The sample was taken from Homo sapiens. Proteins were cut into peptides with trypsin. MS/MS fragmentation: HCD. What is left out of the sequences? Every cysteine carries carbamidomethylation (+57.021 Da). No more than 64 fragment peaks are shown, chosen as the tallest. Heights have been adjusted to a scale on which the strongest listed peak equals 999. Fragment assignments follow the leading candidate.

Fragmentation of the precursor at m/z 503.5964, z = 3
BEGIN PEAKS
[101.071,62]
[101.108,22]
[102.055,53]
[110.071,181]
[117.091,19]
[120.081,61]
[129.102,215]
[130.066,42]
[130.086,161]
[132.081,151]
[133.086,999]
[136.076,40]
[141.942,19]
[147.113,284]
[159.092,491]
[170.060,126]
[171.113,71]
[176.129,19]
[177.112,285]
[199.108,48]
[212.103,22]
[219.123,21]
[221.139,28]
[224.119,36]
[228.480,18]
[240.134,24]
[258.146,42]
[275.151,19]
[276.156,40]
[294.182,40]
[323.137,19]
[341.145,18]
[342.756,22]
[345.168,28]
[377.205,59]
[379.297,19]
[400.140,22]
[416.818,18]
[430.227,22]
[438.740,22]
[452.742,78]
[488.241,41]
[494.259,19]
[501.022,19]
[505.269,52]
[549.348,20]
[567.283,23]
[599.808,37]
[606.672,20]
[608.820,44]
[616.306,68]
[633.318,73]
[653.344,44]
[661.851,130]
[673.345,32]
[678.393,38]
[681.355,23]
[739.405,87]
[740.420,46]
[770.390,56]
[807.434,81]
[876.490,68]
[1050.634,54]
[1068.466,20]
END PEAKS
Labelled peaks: 101.07 imm. Q; 101.11 imm. K; 102.06 imm. E; 110.07 imm. H; 129.10 y1-H2O; 130.07 y2-NH3^2; 130.09 y1-NH3; 147.11 y1; 159.09 imm. W; 258.15 y2-H2O; 276.16 y2; 377.21 y3; 430.23 b6-NH3^2; 438.74 b6^2; 488.24 y4-NH3; 494.26 b7-NH3^2; 505.27 y4; 633.32 y5; 653.34 y10-NH3^2; 661.85 y10^2; 739.41 b5; 770.39 y6
Interpretation: WPRWLHQQTEK
Est. probability: 99%
Mass error: -0.7 ppm | Explained intensity: 43% | Protein match: UDP-glucose:glycoprotein glucosyltransferase 1 (UGGT1, Q9NYU2) | Position in protein: 1321-1331 | Precursor neutral mass: 1507.767 Da